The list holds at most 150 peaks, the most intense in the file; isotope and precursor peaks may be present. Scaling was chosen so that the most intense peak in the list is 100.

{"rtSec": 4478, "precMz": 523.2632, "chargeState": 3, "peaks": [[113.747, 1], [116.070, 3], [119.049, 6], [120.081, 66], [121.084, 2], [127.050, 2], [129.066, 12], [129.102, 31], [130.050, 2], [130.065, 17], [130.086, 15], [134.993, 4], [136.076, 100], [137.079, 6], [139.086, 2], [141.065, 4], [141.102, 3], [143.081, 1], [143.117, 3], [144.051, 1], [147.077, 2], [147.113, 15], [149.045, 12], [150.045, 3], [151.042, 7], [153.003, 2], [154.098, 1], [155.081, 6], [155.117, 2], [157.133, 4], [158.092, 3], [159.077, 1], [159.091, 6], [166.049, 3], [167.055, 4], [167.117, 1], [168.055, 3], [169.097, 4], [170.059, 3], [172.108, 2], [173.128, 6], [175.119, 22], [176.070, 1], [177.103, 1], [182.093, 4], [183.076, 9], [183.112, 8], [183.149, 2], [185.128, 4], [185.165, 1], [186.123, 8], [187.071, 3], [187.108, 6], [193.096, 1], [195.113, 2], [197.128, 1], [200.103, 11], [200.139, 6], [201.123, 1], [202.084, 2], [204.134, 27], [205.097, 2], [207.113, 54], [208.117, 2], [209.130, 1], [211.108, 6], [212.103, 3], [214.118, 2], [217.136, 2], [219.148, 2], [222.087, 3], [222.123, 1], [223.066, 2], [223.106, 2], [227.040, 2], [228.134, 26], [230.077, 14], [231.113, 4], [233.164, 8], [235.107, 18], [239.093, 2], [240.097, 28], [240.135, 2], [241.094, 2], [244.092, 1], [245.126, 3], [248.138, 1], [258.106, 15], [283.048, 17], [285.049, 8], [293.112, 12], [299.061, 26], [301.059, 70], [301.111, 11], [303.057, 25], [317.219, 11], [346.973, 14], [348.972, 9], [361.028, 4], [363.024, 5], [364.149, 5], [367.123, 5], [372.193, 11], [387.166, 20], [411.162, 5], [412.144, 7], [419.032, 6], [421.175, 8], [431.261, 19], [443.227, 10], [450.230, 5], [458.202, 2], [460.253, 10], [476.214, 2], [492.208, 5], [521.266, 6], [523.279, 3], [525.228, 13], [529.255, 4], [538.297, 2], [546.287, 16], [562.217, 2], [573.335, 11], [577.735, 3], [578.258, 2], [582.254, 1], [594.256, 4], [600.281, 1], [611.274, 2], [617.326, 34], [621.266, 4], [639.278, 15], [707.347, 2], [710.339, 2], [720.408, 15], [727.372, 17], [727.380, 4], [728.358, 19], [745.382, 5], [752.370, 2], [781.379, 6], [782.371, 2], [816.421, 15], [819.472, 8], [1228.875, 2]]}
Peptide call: AYEQFLAQADNLGK [near certain, 99%]
PTMs: none
Molecular formula: C70H106N18O23
Theoretical neutral mass: 1566.7678 Da
Precursor error: -0.0 ppm
Matched intensity: 49%
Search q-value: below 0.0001
Annotated peaks: imm. F = 120.081, imm. F iso1 = 121.084, y1-H2O = 129.102, y1-NH3 = 130.086, imm. Y = 136.076, imm. Y iso1 = 137.079, y1 = 147.113, int LA-CO = 157.133, int AD-CO = 159.077, int AQ-CO = 172.108, int LA = 185.128, y2-H2O = 186.123, int AD = 187.071, y2-NH3 = 187.108, int AQ = 200.103, int NL-CO = 200.139, int DN-CO = 202.084, y2 = 204.134, a2 = 207.113, a2 iso1 = 208.117, int NL = 228.134, int DN = 230.077, b2 = 235.107, int YE = 293.112, y3 = 317.219, b3 = 364.149, int YEQ = 421.175, y4 = 431.261, int QFLA = 460.253, b4 = 492.208, y5 = 546.287, y6 = 617.326, b5-H2O = 621.266, b5 = 639.278, y7-H2O = 727.372, y7-NH3 = 728.358, y7 = 745.382, y8 = 816.421

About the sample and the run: Sample organism: Priestia megaterium NBRC 15308 = ATCC 14581. Proteomic analysis of Priestia megaterium cells on a Q Exactive mass spectrometer. Experimental condition: strain: NBRC 15308 (ATCC 14581). Digested with trypsin. The mass spectrometer used for acquisition was Q Exactive.